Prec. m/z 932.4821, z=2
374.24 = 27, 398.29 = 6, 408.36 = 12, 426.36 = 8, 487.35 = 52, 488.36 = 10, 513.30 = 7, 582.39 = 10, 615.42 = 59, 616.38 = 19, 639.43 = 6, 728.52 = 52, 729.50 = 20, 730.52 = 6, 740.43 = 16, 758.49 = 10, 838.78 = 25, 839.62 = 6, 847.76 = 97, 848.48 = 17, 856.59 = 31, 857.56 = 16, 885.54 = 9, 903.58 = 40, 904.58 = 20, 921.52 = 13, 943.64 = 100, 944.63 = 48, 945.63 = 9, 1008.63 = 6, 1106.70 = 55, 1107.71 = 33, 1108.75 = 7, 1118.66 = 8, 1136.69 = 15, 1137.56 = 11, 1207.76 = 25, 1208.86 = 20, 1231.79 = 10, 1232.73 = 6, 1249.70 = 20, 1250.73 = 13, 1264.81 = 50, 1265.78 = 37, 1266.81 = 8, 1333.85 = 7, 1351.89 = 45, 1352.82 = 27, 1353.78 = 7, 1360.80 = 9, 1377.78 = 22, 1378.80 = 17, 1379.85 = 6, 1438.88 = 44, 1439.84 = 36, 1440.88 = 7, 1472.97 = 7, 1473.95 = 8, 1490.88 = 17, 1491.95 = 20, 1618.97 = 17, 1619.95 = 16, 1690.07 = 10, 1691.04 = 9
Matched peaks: y3 (374.24), y4 (487.35), y5 (615.42), y6 (728.52), y7 (856.59), y8 (943.64), y9 (1106.70), y10 (1207.76), y11 (1264.81), y12 (1351.89), y13 (1438.88), y16^2 (847.76), b5 (426.36), b6 (513.30), b9 (758.49), b10 (921.52), b11 (1008.63), b12 (1136.69), b13 (1249.70), b14 (1377.78), b15 (1490.88), b16 (1618.97), b17 (1690.07), y12-H2O (1333.85), y14-H2O (1491.95), b5-H2O (408.36), b7-H2O (582.39), b8-H2O (639.43), b9-H2O (740.43), b12-H2O (1118.66), b13-H2O (1231.79), b14-NH3 (1360.80), b15-H2O (1472.97), b15-NH3 (1473.95), a5 (398.29), y4 iso1 (488.36), y5 iso1 (616.38), y6 iso1 (729.50), y7 iso1 (857.56), y8 iso1 (944.63), y9 iso1 (1107.71), b12 iso1 (1137.56), y10 iso1 (1208.86), b13 iso1 (1250.73), y11 iso1 (1265.78), y12 iso1 (1352.82), b14 iso1 (1378.80), y13 iso1 (1439.84), b16 iso1 (1619.95), b17 iso1 (1691.04)
Putative peptide: GLPSASSGTYSQLQLQAR (confident)
Modified residues: none | Theoretical neutral mass: 1862.9486 Da | Bond coverage: 14 of 17 | Source protein: Caprin family member 2 (Caprin2, A0ABK0M449) | Precursor neutral mass: 1862.950 Da

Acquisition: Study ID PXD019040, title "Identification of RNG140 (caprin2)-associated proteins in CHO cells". This sample is of Rattus norvegicus origin. The sample: strain: CHO; material: cells; genotype: stable expression of RNG140-GFP; treatment: anti-GFP immunoprecipitation; extract: immunoprecipitate, in-gel trypsin digest. Cleavage enzyme: trypsin. The instrument used was LTQ Orbitrap Elite. Fragment tolerance: 0.5 m/z.